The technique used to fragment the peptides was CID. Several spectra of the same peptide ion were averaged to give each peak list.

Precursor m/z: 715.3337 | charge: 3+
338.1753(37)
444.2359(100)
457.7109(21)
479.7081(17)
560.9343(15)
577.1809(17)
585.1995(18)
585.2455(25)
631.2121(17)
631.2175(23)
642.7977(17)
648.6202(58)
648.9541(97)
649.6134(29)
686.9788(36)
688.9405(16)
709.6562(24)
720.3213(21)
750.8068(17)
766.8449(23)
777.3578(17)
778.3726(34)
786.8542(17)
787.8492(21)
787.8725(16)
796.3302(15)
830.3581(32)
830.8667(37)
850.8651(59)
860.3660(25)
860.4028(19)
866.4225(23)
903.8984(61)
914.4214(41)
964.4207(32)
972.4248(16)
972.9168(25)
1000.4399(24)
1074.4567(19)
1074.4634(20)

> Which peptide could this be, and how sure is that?
SIHFSSSNPLC[Carbamidomethyl]HAFDPEAK
Confidence: near certain

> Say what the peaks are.
y4 at 444.2359; y7 at 777.3578; y8 at 914.4214; y8²⁺ at 457.7109; y9 at 1074.4634; y11²⁺ at 642.7977; y14²⁺ at 786.8542; y15²⁺ at 830.3581; y16²⁺ at 903.8984; y17²⁺ at 972.4248; y17³⁺ at 648.6202; b3 at 338.1753; b8 at 860.4028; b15²⁺ at 850.8651; y10-H2O²⁺ at 585.2455; precursor-NH3³⁺ at 709.6562; y17³⁺+i at 648.9541; y15²⁺+i at 830.8667; y17²⁺+i at 972.9168